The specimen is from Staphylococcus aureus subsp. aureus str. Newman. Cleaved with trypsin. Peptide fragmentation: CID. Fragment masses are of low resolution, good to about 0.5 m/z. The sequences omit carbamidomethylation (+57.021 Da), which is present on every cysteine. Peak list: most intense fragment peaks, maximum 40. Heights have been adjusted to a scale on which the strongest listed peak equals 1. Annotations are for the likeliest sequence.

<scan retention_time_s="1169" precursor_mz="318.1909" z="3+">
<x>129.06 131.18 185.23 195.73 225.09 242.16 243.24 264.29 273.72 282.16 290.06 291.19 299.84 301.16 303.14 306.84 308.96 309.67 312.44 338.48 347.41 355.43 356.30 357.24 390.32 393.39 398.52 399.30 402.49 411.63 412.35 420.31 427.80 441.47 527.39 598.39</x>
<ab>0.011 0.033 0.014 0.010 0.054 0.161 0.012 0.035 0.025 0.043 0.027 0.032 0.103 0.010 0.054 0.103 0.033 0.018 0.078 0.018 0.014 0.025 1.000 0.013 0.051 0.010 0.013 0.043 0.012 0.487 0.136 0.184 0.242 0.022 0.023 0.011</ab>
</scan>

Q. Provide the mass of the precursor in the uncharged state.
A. From (m/z − 1.00728) × 3 we get 951.551 Da.

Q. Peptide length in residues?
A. Residues: 9.

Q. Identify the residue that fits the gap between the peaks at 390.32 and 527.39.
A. Observed 137.07, residue mass 137.06, matched to histidine (H).

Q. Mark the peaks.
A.
mz,ion
291.19,y3
390.32,y4
527.39,y5
264.29,y5 2+
598.39,y6
299.84,y6 2+
356.30,y7 2+
420.31,y8 2+
242.16,b2
355.43,b3
282.16,b5 2+
225.09,b2-NH3

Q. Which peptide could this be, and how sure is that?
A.
1. LQLAHVGSK, probability 0.90

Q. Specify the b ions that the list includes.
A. b2, b3 and b5.

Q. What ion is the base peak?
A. The peak at m/z 356.30 belongs to y7 2+, i.e. the last 7 residues (LAHVGSK), charge 2+.

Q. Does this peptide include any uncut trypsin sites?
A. Count: 0.

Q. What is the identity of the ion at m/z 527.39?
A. m/z 527.39 is y5: the last 5 residues (HVGSK), charge 1+.